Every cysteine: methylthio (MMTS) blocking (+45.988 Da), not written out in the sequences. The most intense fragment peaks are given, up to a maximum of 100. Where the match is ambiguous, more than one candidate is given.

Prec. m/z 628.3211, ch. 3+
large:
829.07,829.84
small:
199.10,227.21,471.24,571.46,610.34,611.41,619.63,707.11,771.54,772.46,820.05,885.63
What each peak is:
y13²⁺	707.11
y14²⁺ +E	771.54
y15²⁺ +D	829.07
y16²⁺ +I	885.63
b2 +LI	227.21
b4 +DE	471.24
a2	199.10
Candidate: LIDEFFDGVDASIDKAK
Probability correct: 0.90
PTMs: none
Formula: C85H131N19O29
Calculated mass: 1881.9360 Da
Error: +2.9 ppm
Explained intensity: 81%
Cleavages seen: 4 of 16
Observed mass: 1881.941 Da

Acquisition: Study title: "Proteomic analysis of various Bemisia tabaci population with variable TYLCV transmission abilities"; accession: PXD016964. Sample origin: Bemisia tabaci. Sample details: material: whole adult insects; medium: cotton seedlings. Digested with trypsin. Measurements were performed with LTQ Orbitrap Velos as the instrument. Fragment m/z values are accurate only to about 0.5.